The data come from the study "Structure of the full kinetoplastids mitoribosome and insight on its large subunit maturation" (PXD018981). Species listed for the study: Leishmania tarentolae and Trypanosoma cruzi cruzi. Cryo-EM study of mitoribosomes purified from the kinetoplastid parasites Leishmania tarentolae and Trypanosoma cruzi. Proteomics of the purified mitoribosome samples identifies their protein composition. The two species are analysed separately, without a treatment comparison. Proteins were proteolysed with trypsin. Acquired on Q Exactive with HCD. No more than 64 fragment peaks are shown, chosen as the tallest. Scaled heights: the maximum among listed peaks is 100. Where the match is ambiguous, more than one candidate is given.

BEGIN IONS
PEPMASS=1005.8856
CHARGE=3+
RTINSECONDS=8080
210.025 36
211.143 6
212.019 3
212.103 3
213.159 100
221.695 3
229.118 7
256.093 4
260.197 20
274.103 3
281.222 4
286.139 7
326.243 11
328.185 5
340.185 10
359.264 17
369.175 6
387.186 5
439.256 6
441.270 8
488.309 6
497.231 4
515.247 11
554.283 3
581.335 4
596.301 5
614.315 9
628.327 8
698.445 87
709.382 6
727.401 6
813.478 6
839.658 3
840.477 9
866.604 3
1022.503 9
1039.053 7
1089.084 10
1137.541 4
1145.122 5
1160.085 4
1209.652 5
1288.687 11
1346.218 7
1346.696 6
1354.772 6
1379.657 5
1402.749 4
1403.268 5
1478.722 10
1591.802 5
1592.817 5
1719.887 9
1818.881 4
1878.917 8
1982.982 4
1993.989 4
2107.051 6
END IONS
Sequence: LVLDGTQLVELDHIDRASQVDPLEVLK
Certainty: fairly confident, 90%
Monoisotopic mass: 3014.6288 Da
Precursor mass error: +2.0 ppm
Explained intensity: 61%
Backbone bonds with an ion: 12 of 26
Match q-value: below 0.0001
Protein: Uncharacterized protein (LtaPh_2624200, A0A640KK23)
Residues: 58-84
Species: Leishmania tarentolae
Precursor neutral mass: 3014.635 Da
Labelled peaks: b2 (213.159), y6 (698.445), y2 (260.197), y3 (359.264), b3 (326.243), int PLE (340.185), b8 (840.477), b4 (441.270), int LDG (286.139), y18^2+ (1039.053), int LD (229.118), y4 (488.309), y7 (813.478), y12 (1354.772), b7 (727.401), b7-H2O (709.382), int PLEV (439.256), int PL (211.143), int VLD (328.185), int LDGT (387.186), y20^2+ (1145.122), int DGT-H2O (256.093), b6-H2O (581.335), int DGT (274.103)